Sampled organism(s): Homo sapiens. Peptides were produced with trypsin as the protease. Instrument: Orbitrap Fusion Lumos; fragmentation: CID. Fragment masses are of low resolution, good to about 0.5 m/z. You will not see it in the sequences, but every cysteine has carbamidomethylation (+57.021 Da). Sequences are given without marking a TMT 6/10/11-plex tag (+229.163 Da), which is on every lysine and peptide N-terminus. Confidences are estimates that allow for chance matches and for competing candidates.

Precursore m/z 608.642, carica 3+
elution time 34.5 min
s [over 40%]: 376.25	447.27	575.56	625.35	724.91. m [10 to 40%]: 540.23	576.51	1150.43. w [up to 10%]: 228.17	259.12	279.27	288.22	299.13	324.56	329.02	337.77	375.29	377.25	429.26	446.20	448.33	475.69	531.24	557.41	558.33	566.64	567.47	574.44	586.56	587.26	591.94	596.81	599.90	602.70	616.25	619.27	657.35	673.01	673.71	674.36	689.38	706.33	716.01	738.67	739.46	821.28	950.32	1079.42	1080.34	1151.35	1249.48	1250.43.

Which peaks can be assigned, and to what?
b8++ at 575.56 | b11++ at 724.91 | b9++ at 625.35 | y1 at 376.25 | y2 at 447.27 | b7++ at 540.23 | b8 at 1150.43 | b10++ at 689.38 | b9 at 1249.48 | y3++ at 288.22 | b7 at 1079.42 | y3-NH3 at 558.33 | b8 M+1 at 1151.35 | y4++ at 337.77 | y4 at 674.36 | y1 M+1 at 377.25 | y2 M+1 at 448.33 | b6++ at 475.69 | b8-H2O++ at 566.64 | y3-H2O at 557.41 | b6 at 950.32 | b5 at 821.28 | b7-H2O++ at 531.24 | b9 M+1 at 1250.43 | b3 at 619.27 | b4 at 706.33 | b7 M+1 at 1080.34

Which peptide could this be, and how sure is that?
* MEESDEEAVQAK (0.99)

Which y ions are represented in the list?
y1, y2, y3 and y4.

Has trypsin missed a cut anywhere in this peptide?
There are none.

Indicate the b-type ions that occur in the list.
b3, b4, b5, b6, b7, b8, b9, b10 and b11.

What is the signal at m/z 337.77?
m/z: 337.77 | Ion: y4++ | Description: the last 4 residues (VQAK), charge 2+